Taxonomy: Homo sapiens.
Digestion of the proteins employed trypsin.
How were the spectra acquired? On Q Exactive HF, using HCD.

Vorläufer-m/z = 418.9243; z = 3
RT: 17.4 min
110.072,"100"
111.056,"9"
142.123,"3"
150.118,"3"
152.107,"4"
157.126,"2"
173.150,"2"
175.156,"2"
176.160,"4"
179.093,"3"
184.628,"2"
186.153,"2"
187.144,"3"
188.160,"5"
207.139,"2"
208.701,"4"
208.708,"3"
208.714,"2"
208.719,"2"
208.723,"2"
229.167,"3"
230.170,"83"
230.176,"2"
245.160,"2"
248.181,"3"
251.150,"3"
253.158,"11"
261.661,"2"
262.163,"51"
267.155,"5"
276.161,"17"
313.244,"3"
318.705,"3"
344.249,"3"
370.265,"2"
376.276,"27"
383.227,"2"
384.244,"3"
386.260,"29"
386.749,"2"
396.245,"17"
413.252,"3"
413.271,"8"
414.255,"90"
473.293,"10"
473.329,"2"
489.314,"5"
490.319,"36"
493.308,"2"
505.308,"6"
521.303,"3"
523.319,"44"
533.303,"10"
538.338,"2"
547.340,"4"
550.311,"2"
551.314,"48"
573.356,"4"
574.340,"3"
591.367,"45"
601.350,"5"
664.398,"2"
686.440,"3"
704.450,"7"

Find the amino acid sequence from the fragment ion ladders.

Precursor m/z 418.9243, charge 3+, neutral mass 1253.751 Da.

y series, reading in from the C-terminus, initial value water plus a proton (19.018):
y1 376.276: +357.258 = K(+229.16)
y2 490.319: +114.043 = N
y3 591.367: +101.048 = T
y4 704.450: +113.083 = L/I
MH+ exceeds the last y ion by 550.31, corresponding to a gap (residues unknown)

Reading the b ions from the N-terminus, with a proton (1.007) as the start:
b2 414.255: +413.248 = maybe P + S, after taking off the terminal +229.16; order not shown
b3 551.314: +137.059 = H
b4 664.398: +113.084 = L/I
MH+ less water exceeds the last b ion by 572.35, corresponding to a gap (residues unknown)

Sequence with mass gaps: [413.248]HLTNK(tmt). Read L as L or I.

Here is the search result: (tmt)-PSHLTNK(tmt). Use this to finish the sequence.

- (tmt)-PS: calculated 413.248, observed 413.248
Calculated mass 1253.750 Da; observed 1253.751 Da.

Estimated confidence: 98%
Annotated peaks: 110.07 immonium H, 230.17 tag ion, 251.15 int. HL, 267.16 b3-H2O²⁺, 276.16 b3²⁺, 376.28 y1, 383.23 b5²⁺, 386.26 a2, 396.25 b2-H2O, 413.25 parent-NH3³⁺, 414.26 b2, 473.29 y2-NH3, 490.32 y2, 523.32 a3, 533.30 b3-H2O, 551.31 b3, 573.36 y3-H2O, 574.34 y3-NH3, 591.37 y3, 664.40 b4, 686.44 y4-H2O, 704.45 y4